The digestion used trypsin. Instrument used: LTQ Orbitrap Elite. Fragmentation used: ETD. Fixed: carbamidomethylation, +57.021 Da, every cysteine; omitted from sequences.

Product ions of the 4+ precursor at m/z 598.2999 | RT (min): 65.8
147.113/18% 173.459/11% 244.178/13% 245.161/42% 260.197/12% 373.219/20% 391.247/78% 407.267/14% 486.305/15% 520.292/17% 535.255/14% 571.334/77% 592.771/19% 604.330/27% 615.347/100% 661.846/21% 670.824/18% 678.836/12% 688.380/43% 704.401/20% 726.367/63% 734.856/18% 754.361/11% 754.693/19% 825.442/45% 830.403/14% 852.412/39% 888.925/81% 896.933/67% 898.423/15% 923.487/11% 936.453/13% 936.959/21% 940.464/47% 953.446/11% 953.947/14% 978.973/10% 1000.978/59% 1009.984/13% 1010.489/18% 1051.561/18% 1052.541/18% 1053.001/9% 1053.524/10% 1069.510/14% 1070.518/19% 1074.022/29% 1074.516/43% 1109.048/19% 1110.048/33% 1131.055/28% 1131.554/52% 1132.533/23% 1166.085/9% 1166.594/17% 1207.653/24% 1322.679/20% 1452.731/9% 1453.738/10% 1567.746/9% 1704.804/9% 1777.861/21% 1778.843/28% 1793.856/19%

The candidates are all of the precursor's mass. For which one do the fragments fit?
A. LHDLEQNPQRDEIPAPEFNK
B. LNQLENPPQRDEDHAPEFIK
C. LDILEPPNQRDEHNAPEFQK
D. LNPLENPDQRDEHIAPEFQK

Option B.

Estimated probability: 0.99
Peak identities: [(147.113, "y1"), (244.178, "z2"), (245.161, "c2"), (260.197, "y2"), (373.219, "c3"), (391.247, "z3"), (407.267, "y3"), (486.305, "c4"), (520.292, "z4"), (535.255, "z9²⁺"), (592.771, "z10²⁺"), (604.330, "c10²⁺"), (615.347, "c5"), (661.846, "c11²⁺"), (670.824, "z11²⁺"), (688.380, "z6"), (704.401, "y6"), (726.367, "c12²⁺"), (734.856, "z12²⁺"), (754.361, "c19³⁺"), (754.693, "c19³⁺ M+1"), (825.442, "z7"), (852.412, "c14²⁺"), (888.925, "z15²⁺"), (923.487, "c8"), (936.453, "c16²⁺"), (936.959, "c16²⁺ M+1"), (940.464, "z8"), (953.446, "z16²⁺"), (953.947, "z16²⁺ M+1"), (1000.978, "c17²⁺"), (1009.984, "z17²⁺"), (1010.489, "z17²⁺ M+1"), (1051.561, "c9"), (1069.510, "z9"), (1070.518, "z9+H"), (1074.022, "z18²⁺"), (1074.516, "c18²⁺"), (1131.055, "c19²⁺"), (1131.554, "c19²⁺ M+1"), (1207.653, "c10"), (1322.679, "c11"), (1777.861, "z15+H")]